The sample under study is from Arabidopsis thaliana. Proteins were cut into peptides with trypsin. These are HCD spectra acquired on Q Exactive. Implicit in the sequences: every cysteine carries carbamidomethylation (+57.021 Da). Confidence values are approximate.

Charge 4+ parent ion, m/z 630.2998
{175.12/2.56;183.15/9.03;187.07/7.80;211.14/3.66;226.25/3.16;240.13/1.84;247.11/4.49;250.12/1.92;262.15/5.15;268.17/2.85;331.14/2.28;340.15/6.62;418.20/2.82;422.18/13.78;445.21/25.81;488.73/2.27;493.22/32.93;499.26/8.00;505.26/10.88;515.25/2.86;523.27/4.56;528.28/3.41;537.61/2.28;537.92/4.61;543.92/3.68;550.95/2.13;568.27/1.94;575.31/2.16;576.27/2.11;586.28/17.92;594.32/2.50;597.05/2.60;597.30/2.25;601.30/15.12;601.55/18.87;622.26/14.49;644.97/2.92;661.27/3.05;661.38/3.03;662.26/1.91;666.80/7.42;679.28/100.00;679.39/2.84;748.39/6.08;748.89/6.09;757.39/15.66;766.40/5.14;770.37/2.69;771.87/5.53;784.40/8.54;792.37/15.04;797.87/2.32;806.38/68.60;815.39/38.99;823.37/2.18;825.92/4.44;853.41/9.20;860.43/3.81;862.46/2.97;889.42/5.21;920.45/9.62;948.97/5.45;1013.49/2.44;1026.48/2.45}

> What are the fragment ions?
679.28 (y6), 806.38 (b14-18^2+), 815.39 (b14^2+), 493.22 (y4), 445.21 (y8^2+), 586.28 (b5), 792.37 (y7), 622.26 (y5), 422.18 (y3), 920.45 (b16^2+), 853.41 (b8-98), 183.15 (internal-PL-28), 784.40 (y14^2+), 187.07 (internal-GE), 666.80 (b11^2+), 340.15 (y6^2+), 771.87 (b13^2+), 948.97 (b17^2+), 889.42 (y8), 262.15 (y2), 766.40 (b14-98^2+), 523.27 (y14^3+), 247.11 (y4^2+), 825.92 (y15-98^2+), 543.92 (b14^3+), 211.14 (internal-PL), 661.27 (y6-18), 644.97 (y17^3+), 515.25 (b4), 268.17 (internal-PLG), 679.39 (internal-PQRPLS), 770.37 (b7), 175.12 (y1), 1013.49 (b18^2+), 331.14 (y6-18^2+), 488.73 (y9^2+), 576.27 (b15^3+), 568.27 (b5-18), 662.26 (y6-17), 240.13 (b2-17)

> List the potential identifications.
{"KQEEAPST(+79.97)PQRPLSPLGEACSR": "confident, 98%"}

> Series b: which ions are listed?
b4, b5, b7, b11, b13, b14, b15, b16, b17 and b18.

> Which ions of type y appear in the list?
y1, y2, y3, y4, y5, y6, y7, y8, y9, y14 and y17.

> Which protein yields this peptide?
Serine/threonine-protein kinase BSK1 (BSK1, Q944A7), residues 346 to 367; number of other genes with the same peptide: 2.

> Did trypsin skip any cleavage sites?
No cut occurred after K1, so the count is 1.